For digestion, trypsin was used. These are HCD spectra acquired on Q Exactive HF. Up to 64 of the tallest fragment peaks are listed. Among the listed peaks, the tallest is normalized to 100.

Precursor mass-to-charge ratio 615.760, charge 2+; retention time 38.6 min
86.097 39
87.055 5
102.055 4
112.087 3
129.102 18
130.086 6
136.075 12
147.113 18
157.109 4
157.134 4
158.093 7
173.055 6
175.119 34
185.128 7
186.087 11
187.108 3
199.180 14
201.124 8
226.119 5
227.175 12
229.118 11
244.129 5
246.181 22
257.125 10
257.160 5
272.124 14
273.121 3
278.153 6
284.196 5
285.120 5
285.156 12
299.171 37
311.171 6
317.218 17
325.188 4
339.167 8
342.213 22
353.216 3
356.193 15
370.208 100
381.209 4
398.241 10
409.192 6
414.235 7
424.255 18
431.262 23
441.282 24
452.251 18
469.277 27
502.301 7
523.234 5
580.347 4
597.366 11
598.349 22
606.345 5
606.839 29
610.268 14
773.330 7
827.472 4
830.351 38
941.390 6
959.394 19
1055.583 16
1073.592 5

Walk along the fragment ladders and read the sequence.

A neutral mass of 1229.505 Da follows from the precursor at m/z 615.760 with charge 2+.

The y ladder begins at 19.018 (water plus a proton) and is read from the C-terminus:
y1 147.113: +128.095 = K
y2 278.153: +131.040 = M
y3 409.192: +131.039 = M
y4 523.234: +114.042 = N
y5 610.268: +87.034 = S
y6 773.330: +163.062 = Y
y7 830.351: +57.021 = G
y8 959.394: +129.043 = E
Subtract the last y ion from the whole peptide (MH+): 271.12 = perhaps D + R (order unknown)

b ions: N-terminus first, starting mass one proton (1.007):
b2 173.055: +172.048 = perhaps D + G (order unknown)
b3 272.124: +99.069 = V

That gives [172.048]VEGYSNMMK; these steps do not settle the rest.

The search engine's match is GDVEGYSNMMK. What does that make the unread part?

The gap of 172.048 is GD, calculated 172.048.
The whole peptide comes to 1229.506 Da, against 1229.505 measured.

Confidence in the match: near certain
Peak labels: y7 830.351, y8 959.394, y1-H2O 129.102, y1 147.113, b3 272.124, y5 610.268, imm. Y 136.075, y6 773.330, y2 278.153, y1-NH3 130.086, y8-H2O 941.390, b2 173.055, y3 409.192, imm. N 87.055, y4 523.234, a3 244.129, imm. E 102.055